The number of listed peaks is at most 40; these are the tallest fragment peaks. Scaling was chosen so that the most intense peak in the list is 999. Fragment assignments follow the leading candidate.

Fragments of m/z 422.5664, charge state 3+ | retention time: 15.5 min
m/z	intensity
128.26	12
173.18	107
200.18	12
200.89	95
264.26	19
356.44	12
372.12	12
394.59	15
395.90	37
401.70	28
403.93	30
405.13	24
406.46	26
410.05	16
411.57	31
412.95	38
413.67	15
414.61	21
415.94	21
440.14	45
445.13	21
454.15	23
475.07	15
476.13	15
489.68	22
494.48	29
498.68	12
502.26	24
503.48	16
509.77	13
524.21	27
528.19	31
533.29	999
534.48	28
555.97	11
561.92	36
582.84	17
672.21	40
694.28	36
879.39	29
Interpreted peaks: 694.28 y(6), 411.57 y(7)++, 879.39 y(8), 440.14 y(8)++, 489.68 y(9)++, 533.29 y(10)++, 200.89 b(2), 403.93 b(8)++, 524.21 y(10)-H2O++, 173.18 a(2)
Best candidate: TVSVGQPHAELK
Estimated probability: 99%
Modifications: none | Monoisotopic mass: 1264.6776 Da | Precursor error: -0.1 ppm | Cleavages seen: 6 of 11 | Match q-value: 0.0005 | Taxon: Trichococcus patagoniensis | Neutral mass: 1264.677 Da

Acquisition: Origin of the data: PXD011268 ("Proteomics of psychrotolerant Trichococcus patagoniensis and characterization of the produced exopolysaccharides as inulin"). The sample analysed here came from Trichococcus patagoniensis. Sample conditions: strain: DSM 18806T; material: cells; treatment: growth at 30 °C; extract: French press lysate, in-gel tryptic digest; fraction: gel slice b. Protease for the digest: trypsin. These are CID spectra acquired on LTQ Orbitrap. Fragments were measured at unit resolution, so match them within 0.5 m/z.